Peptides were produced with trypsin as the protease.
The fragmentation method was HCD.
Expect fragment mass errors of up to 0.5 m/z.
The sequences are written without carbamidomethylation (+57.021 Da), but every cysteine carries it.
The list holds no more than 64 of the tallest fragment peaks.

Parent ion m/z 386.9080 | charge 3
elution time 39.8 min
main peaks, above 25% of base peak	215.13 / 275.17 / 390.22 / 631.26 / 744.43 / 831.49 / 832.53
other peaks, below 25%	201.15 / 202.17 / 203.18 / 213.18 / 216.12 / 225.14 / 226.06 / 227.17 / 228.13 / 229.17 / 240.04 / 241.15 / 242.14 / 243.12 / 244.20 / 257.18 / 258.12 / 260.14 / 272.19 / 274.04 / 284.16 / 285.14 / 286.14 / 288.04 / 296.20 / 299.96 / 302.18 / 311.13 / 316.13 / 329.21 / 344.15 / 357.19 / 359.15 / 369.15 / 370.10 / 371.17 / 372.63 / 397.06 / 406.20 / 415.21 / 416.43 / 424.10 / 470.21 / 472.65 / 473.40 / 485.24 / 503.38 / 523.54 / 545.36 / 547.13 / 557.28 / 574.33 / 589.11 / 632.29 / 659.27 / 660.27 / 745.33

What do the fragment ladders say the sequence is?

The precursor sits at m/z 386.9080 with charge 3+, so the neutral mass is 1157.702 Da.

The y ions, taken from the C-terminus, build up from water plus a proton (19.018):
y2 275.17: +256.15 = maybe K/Q + K/Q
y3 390.22: +115.05 = D
y4 503.38: +113.16 = L/I
y5 574.33: +70.95 = A
y6 631.26: +56.93 = G
y7 744.43: +113.17 = L/I
y8 831.49: +87.06 = S
Gap from the last y ion to MH+: 327.22 = an unread stretch

The b ions, taken from the N-terminus, build up from a proton (1.007):
b2 215.13: +214.12 = a mass that would fit D + V, or L/I + T
b4 415.21: +200.08 = a mass that would fit A + E, or L/I + S, or T + V

Given the precursor mass, the b ion at 215.13 and the y ion at 831.49 break bonds that are 113.10 apart: L/I

Putting the steps together: <gap 214.12>LSLGALD<gap 256.15>. This is not a full sequence. I and L are not distinguished.

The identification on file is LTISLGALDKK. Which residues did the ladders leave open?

Gap 214.12 -> LT (214.132)
Gap 256.15 -> KK (256.190)
The whole peptide comes to 1157.702 Da, against 1157.702 measured.

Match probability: 99%
Labelled peaks: y(8) 831.49; y(6) 631.26; y(2) 275.17; b(2) 215.13; y(7) 744.43; y(8) isotope 832.53; y(3) 390.22; y(6) isotope 632.29; y(8)(2+) 416.43; y(7)(2+) 372.63; y(4) 503.38; y(6)(2+) 316.13; y(10)(2+) 523.54; y(2)-NH3 258.12; y(5) 574.33; y(2)-H2O 257.18; b(6)-H2O(2+) 284.16; y(7) isotope 745.33; b(4) 415.21; y(4)-H2O 485.24